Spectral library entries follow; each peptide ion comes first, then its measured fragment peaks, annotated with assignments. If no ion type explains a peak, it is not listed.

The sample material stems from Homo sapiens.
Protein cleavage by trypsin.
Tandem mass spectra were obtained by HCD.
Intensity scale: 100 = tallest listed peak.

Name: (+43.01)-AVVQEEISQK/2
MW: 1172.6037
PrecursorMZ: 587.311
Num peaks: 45
101.07 6 imm. Q
102.05 3 imm. E
115.05 23 b1
129.10 10 y1-H2O
130.09 6 y1-NH3
147.11 15 y1
171.15 11 int VV-CO
186.12 21 a2
199.14 4 int VV
214.12 100 b2
216.10 10 int SQ
228.13 19 int VQ
230.11 4 int QE-CO
241.08 6 int EE-H2O
257.16 6 y2-H2O
258.11 10 int QE
258.14 11 y2-NH3
259.09 7 int EE
275.17 10 y2
285.19 4 a3
313.19 21 b3
327.20 3 int VVQ
345.18 5 y3-NH3
354.17 2 int EEI-H2O
357.18 7 int VQE
362.20 57 y3
369.14 6 int QEE-H2O
372.18 4 int EEI
387.15 18 int QEE
422.21 11 y7-H2O 2+
441.24 3 b4
458.22 3 int EISQ
475.29 21 y4
486.22 10 int VQEE
500.23 4 int QEEI
570.29 6 b5
604.33 17 y5
699.33 4 b6
715.36 6 y6-H2O
733.37 36 y6
843.42 12 y7-H2O
844.40 30 y7-NH3
861.43 31 y7
960.50 25 y8
1059.57 5 y9
Confidence in the match: high, 99%